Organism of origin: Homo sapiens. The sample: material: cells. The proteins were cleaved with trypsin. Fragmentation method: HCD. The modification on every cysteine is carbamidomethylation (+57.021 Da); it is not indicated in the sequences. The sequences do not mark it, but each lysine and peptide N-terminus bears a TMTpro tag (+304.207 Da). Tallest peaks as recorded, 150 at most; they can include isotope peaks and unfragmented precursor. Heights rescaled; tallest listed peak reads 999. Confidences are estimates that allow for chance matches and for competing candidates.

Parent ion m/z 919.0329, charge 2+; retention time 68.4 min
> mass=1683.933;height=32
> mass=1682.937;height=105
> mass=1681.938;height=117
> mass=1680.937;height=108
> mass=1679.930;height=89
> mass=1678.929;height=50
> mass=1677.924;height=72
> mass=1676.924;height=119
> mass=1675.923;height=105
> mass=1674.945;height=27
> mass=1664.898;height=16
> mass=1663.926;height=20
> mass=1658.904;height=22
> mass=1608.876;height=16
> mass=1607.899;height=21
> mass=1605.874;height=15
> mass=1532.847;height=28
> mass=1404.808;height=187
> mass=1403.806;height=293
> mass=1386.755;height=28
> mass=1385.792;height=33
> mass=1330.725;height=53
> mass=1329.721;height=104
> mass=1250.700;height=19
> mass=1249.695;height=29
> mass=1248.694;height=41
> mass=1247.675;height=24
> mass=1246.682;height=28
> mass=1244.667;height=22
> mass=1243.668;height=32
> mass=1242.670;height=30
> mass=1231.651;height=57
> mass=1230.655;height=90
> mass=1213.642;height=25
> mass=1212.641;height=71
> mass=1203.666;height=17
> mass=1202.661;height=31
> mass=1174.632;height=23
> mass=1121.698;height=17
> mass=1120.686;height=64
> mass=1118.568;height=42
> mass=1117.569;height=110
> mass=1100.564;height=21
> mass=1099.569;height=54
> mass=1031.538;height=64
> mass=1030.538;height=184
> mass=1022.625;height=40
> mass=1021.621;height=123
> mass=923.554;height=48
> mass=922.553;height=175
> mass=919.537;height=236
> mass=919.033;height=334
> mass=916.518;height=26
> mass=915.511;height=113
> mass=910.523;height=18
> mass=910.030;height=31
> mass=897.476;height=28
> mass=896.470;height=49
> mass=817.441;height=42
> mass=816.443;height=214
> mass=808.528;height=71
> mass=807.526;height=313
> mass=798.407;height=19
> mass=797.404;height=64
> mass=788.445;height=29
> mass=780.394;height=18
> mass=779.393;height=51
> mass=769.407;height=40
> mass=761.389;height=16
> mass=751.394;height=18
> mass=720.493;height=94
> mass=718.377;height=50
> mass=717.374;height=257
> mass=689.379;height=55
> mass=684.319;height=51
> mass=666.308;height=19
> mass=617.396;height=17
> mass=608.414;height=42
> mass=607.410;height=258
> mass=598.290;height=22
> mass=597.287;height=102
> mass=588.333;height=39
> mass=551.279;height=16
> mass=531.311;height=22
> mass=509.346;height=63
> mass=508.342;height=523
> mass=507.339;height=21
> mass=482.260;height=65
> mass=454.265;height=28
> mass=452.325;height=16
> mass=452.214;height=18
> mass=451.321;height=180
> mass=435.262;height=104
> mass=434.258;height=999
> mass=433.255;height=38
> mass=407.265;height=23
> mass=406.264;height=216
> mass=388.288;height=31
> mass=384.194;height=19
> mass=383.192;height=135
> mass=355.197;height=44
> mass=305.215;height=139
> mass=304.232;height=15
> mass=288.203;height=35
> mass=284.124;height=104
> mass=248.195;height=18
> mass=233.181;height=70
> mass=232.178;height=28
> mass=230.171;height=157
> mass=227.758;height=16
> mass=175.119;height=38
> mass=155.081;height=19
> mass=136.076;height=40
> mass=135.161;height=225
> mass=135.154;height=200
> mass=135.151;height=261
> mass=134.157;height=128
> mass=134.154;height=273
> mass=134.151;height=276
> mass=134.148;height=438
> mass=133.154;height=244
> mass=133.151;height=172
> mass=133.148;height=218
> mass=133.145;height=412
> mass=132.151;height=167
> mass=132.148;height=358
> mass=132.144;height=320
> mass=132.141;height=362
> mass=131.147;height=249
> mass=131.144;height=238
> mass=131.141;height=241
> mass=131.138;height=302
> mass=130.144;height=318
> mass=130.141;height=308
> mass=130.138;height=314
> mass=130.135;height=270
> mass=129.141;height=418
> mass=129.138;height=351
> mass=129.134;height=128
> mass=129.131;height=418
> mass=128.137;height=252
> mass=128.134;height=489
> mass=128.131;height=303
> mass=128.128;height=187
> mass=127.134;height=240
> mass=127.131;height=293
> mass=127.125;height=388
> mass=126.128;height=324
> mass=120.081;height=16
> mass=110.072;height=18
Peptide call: EPGEVVDSLVGK
How sure: very high
Modifications: only the fixed ones; Formula: C69[13C]14H139N15[15N]4O26; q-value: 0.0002; Measured neutral mass: 1836.051 Da
Interpreted peaks: reporter ion = 126.128; reporter ion = 127.125; reporter ion = 127.131; reporter ion = 127.134; reporter ion = 128.128; reporter ion = 128.131; reporter ion = 128.134; reporter ion = 128.137; reporter ion = 129.131; reporter ion = 129.134; reporter ion = 129.138; reporter ion = 129.141; reporter ion = 130.135; reporter ion = 130.138; reporter ion = 130.141; reporter ion = 130.144; reporter ion = 131.138; reporter ion = 131.141; reporter ion = 131.144; reporter ion = 131.147; reporter ion = 132.141; reporter ion = 132.144; reporter ion = 132.148; reporter ion = 132.151; reporter ion = 133.145; reporter ion = 133.148; reporter ion = 133.151; reporter ion = 133.154; reporter ion = 134.148; reporter ion = 134.151; reporter ion = 134.154; reporter ion = 134.157; reporter ion = 135.151; reporter ion = 135.154; reporter ion = 135.161; PG internal = 155.081; PGE internal = 284.124; intact tag = 305.215; PGEV internal = 383.192; PGEV internal iso1 = 384.194; a1 = 406.264; a1 iso1 = 407.265; b1 = 434.258; b1 iso1 = 435.262; y1 = 451.321; y1 iso1 = 452.325; PGEVV internal = 482.260; y2 = 508.342; y2 iso1 = 509.346; b2 = 531.311; b3 = 588.333; PGEVVD internal = 597.287; PGEVVD internal iso1 = 598.290; y3 = 607.410; y3 iso1 = 608.414; a4 = 689.379; b4 = 717.374; b4 iso1 = 718.377; y4 = 720.493; a5 = 788.445; y5 = 807.526; y5 iso1 = 808.528; b5 = 816.443; b5 iso1 = 817.441; prec-H2O++ = 910.030; b6 = 915.511; b6 iso1 = 916.518; prec++ = 919.033; prec++ iso1 = 919.537; y6 = 922.553; y6 iso1 = 923.554; y7 = 1021.621; y7 iso1 = 1022.625; b7 = 1030.538; b7 iso1 = 1031.538; b8-H2O = 1099.569; b8-H2O iso1 = 1100.564; b8 = 1117.569; b8 iso1 = 1118.568; y8 = 1120.686; y8 iso1 = 1121.698; a9 = 1202.661; a9 iso1 = 1203.666; b9-H2O = 1212.641; b9-H2O iso1 = 1213.642; b9 = 1230.655; b9 iso1 = 1231.651; b10 = 1329.721; b10 iso1 = 1330.725; y11-H2O = 1385.792; b11 = 1386.755; y11 = 1403.806; y11 iso1 = 1404.808